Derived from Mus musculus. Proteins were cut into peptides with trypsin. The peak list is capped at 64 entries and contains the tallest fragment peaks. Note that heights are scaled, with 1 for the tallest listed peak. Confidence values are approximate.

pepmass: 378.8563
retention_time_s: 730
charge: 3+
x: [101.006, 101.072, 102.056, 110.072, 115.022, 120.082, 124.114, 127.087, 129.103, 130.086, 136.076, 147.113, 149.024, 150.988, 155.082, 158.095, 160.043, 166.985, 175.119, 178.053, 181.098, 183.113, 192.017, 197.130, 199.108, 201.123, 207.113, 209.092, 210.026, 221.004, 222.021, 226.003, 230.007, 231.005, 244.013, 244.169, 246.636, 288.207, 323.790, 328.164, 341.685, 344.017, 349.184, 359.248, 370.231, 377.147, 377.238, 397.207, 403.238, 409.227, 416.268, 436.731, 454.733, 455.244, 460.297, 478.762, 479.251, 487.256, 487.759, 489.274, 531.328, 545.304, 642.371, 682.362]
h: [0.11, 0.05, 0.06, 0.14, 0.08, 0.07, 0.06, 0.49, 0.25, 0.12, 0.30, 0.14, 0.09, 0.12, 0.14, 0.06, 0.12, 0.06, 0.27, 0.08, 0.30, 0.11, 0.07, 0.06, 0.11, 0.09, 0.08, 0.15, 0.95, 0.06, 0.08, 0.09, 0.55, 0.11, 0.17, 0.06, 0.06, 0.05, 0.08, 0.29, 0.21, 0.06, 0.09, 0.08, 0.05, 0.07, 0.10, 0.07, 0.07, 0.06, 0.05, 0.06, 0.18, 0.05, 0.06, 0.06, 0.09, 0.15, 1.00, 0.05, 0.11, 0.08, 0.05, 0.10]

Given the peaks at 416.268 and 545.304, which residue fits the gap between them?
The match is glutamate (E): gap 129.036, residue mass 129.043.

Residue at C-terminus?
Arginine, R.

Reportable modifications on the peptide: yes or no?
No.

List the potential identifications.
- EPPEHELQR (99%)

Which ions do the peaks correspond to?
y1: 175.12
y5^2+: 341.69
y7^2+: 454.73
b2-H2O: 209.09
imm. H: 110.07
a2: 199.11
y5: 682.36
y4: 545.30
y6-H2O^2+: 397.21
a1: 102.06
y1-NH3: 158.10
imm. Q: 101.07
y3: 416.27

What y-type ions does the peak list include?
y1, y3, y4, y5 and y7.

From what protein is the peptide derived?
Retinitis pigmentosa 9 protein homolog (rp9, P97762), residues 12 to 20.